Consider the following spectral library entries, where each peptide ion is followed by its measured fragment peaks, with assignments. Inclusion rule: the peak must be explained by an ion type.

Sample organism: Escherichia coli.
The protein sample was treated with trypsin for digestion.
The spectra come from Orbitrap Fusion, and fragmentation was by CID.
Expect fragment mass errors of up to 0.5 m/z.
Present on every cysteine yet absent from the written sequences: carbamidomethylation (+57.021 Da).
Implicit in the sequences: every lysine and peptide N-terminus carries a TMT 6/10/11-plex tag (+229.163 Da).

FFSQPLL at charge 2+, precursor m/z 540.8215
• [342.21, 55] <y3>
• [524.33, 1] <b2>
• [531.80, 19] <precursor-H2O^2>
• [611.38, 2] <b3>
• [739.39, 100] <b4>
• [740.49, 16] <b4 iso1>
• [949.59, 6] <b6>
Confidence: 0.98

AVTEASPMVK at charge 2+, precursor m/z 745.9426
• [273.17, 9] <a1>
• [301.15, 27] <b1>
• [372.19, 10] <a2>
• [376.25, 30] <y1>
• [400.22, 19] <b2>
• [475.19, 12] <y2>
• [501.31, 14] <b3>
• [602.36, 7] <a4>
• [612.26, 7] <b4-H2O>
• [630.28, 46] <b4>
• [701.42, 54] <b5>
• [702.27, 7] <b5 iso1>
• [703.43, 100] <y4>
• [737.04, 59] <precursor-H2O^2>
• [760.32, 8] <a6>
• [770.41, 7] <b6-H2O>
• [788.39, 65] <b6>
• [789.33, 10] <b6 iso1>
• [790.40, 54] <y5>
• [861.51, 54] <y6>
• [862.64, 6] <y6 iso1>
• [990.49, 20] <y7>
• [1016.52, 23] <b8>
• [1087.53, 6] <a9>
• [1091.64, 65] <y8>
• [1092.67, 5] <y8 iso1>
• [1115.53, 31] <b9>
• [1116.44, 5] <b9 iso1>
• [1190.64, 31] <y9>
• [1191.62, 6] <y9 iso1>
Confidence: 0.99